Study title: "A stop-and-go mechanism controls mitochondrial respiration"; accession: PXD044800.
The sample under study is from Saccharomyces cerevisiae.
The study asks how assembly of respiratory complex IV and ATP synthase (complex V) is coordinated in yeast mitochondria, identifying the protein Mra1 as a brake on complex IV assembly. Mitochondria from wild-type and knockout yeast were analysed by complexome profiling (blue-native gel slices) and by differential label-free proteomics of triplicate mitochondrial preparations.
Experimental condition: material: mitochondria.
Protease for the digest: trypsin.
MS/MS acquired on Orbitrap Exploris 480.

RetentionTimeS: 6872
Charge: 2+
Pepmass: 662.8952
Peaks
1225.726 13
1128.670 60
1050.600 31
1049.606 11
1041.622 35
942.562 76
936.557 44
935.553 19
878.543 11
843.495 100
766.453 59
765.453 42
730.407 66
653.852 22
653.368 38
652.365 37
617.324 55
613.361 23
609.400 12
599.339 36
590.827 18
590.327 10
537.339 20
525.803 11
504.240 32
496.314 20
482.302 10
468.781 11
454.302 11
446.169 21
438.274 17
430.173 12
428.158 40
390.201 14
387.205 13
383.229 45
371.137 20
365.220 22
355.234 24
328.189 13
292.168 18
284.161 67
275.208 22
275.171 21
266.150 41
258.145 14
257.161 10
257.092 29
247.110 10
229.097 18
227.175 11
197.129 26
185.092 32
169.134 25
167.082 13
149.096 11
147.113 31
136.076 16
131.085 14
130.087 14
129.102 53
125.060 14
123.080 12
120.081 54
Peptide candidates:
1. VPSVVLLLNDQK (0.99)
Modifications: none; Calculated mass: 1323.7762 Da; Precursor error: -0.3 ppm; Matched intensity: 58%; Protein match: Cytochrome B translational activator CBS2 (CBS2, P14905); Residues: 33-44; Neutral mass: 1323.776 Da
Peaks accounted for:
y7	843.495
y8	942.562
b3	284.161
y6	730.407
y10	1128.670
y5	617.324
y1-H2O	129.102
b4	383.229
b3-H2O	266.150
y9	1041.622
internal PS	185.092
y4	504.240
y1	147.113
b10	1050.600
b2	197.129
a2	169.134
a4	355.234
y11(2+)	613.361
b4-H2O	365.220
y2	275.171
internal PSVVL	496.314
y3	390.201
y1-NH3	130.087
y2-NH3	258.145
y11	1225.726
internal PS-H2O	167.082
internal PSVVLL	609.400
internal LL	227.175
a5	454.302
y2-H2O	257.161
b5	482.302